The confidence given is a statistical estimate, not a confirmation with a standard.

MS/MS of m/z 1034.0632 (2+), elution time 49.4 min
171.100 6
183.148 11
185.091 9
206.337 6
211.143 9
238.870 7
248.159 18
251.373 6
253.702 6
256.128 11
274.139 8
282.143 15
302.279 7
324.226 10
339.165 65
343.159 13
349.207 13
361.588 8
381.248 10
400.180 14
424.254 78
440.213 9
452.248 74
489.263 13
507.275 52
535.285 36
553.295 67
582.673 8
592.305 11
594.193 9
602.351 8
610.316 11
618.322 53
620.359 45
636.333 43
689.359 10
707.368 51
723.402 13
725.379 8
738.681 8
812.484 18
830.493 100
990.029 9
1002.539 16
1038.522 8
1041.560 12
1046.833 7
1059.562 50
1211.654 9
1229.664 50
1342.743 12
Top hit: [Gln->pyro-Glu]-QGLGITTAIGIGGDPIIGTTTK
Match confidence: 99%
Modified residues: cyclisation to pyroglutamate on the N-terminus
Error: -6.8 ppm
Bond coverage: 13 of 21
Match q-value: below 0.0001
Protein match: Succinate--CoA ligase [ADP-forming] subunit alpha (sucD, A5FFV4)
Order not fixed by the main ion series: Q1-L3, T7-A8, G10-I11, G13-D14, P15-I16, G18-T19, T21-K22
Peak identities: 183.148 = internal PI-CO | 211.143 = internal PI | 248.159 = y2+ | 256.128 = internal TTA-H2O | 274.139 = internal TTA | 282.143 = b3+ | 324.226 = internal PII | 339.165 = b4+ | 343.159 = internal IGGD | 349.207 = y3+ | 381.248 = internal PIIG | 424.254 = a5+ | 452.248 = b5+ | 489.263 = y5-H2O+ | 507.275 = y5+ | 535.285 = b6-H2O+ | 553.295 = b6+ | 602.351 = y6-H2O+ | 620.359 = y6+ | 636.333 = b7-H2O+ | 707.368 = b8-H2O+ | 725.379 = b8+ | 812.484 = y8-H2O+ | 830.493 = y8+ | 1002.539 = y10+ | 1041.560 = y11-H2O+ | 1059.562 = y11+ | 1211.654 = y13-H2O+ | 1229.664 = y13+ | 1342.743 = y14+

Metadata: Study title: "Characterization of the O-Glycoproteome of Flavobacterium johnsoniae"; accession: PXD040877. Source species: Flavobacterium johnsoniae UW101. Recorded for this sample: strain: UW101; material: soluble fraction; extract: SDS-PAGE gel bands, trypsin digest. Cleaved with trypsin. Instrument used: Orbitrap Fusion Lumos.